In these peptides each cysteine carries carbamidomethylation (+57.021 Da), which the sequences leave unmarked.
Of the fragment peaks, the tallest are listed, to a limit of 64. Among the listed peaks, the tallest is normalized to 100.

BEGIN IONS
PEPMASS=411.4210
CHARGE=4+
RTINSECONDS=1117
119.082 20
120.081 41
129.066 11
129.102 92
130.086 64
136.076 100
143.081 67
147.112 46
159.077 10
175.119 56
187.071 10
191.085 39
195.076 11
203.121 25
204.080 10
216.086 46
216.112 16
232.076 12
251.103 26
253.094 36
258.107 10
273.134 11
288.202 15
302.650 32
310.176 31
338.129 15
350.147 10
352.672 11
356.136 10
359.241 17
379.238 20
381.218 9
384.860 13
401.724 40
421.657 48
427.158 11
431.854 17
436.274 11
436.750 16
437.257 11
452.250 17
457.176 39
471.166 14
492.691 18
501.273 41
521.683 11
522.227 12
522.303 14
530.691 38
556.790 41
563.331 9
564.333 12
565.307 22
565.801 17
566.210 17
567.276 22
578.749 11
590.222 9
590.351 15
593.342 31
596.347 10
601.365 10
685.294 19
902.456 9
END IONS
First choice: MSMHDYSSHDAAYK
Reliability: 99%
Mods: none
Error: -0.2 ppm
Share of listed intensity explained: 33%
Cleavages seen: 7 of 13
Species: Echinococcus multilocularis
Fragment assignments: [(136.076, "imm. Y"), (129.102, "y1-H2O"), (130.086, "y1-NH3"), (147.112, "y1"), (191.085, "a2"), (310.176, "y2"), (567.276, "y5"), (431.854, "y11³⁺"), (452.250, "y4"), (338.129, "int(SMH-H2O)"), (471.166, "int(SMHD)"), (578.749, "y10²⁺"), (352.672, "y6²⁺"), (427.158, "int(SSHD)"), (258.107, "int(DAA)"), (356.136, "int(SMH)")]

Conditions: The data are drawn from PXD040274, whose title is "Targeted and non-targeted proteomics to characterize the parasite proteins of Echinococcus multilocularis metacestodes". Sample species: Echinococcus multilocularis. Experimental condition: material: metacestode vesicle tissue; method: nanoLC C18, Q Exactive, data-dependent label-free. Proteolysis: trypsin. MS/MS fragmentation: HCD.